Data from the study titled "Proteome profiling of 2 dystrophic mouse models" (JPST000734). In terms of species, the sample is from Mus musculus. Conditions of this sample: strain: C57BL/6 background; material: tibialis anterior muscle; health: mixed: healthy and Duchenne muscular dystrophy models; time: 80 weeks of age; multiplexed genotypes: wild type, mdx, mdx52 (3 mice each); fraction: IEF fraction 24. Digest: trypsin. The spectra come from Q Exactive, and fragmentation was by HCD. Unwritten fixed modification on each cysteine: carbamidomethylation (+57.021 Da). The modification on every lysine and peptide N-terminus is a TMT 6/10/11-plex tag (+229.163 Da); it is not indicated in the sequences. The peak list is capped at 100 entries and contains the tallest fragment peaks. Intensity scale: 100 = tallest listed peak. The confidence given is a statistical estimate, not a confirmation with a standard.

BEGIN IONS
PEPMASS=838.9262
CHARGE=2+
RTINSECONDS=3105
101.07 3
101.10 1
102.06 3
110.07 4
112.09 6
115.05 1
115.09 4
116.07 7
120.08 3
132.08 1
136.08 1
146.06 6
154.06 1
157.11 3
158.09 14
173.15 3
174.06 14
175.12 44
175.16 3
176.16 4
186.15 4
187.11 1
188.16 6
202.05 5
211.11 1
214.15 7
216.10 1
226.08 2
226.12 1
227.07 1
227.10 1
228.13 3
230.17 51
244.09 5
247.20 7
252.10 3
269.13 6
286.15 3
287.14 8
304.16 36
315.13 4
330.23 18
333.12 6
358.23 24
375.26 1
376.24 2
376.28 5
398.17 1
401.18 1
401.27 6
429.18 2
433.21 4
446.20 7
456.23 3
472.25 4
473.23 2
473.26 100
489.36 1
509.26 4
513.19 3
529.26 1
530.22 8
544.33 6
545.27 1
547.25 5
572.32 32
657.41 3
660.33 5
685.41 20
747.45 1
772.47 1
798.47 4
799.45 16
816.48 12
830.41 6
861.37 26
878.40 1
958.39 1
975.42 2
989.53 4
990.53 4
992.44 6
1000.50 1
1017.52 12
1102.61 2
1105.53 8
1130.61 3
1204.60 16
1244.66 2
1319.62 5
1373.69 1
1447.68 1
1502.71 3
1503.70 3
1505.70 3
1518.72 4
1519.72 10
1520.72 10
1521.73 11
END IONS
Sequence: QDVLNW[+31.9898]LNEER
Assignment confidence: very likely
Modified residues: dioxidation on W6
Molecular formula: C69[13C]4H114N19[15N]O25
Calculated mass: 1675.8369 Da
Matched intensity: 73%
Backbone bonds with an ion: 10 of 10
Observed mass: 1675.838 Da
Residues whose order the peaks leave open: none
Assigned peaks:
mz,ion
101.07,Q immonium
102.06,E immonium
112.09,R-NH3 immonium
157.11,y1-H2O
158.09,y1-NH3
175.12,y1
216.10,internal NE-CO
226.08,internal NE-H2O
228.13,internal LN
230.17,intact tag
244.09,internal NE
286.15,y2-H2O
287.14,y2-NH3
304.16,y2
330.23,a1
333.12,internal NW[+31.9898]
358.23,b1
433.21,y3
446.20,internal LNW[+31.9898]
456.23,b2-NH3
473.26,b2
530.22,y4-NH3
544.33,a3
545.27,internal VLNW[+31.9898]
547.25,y4
572.32,b3
657.41,a4
660.33,y5
685.41,b4
799.45,b5
830.41,prec-NH3++
861.37,y6-NH3
878.40,y6
975.42,y7-NH3
989.53,a6
990.53,a6 M+1
992.44,y7
1000.50,b6-NH3
1017.52,b6
1102.61,a7
1105.53,y8
1130.61,b7
1204.60,y9
1244.66,b8
1319.62,y10
1373.69,b9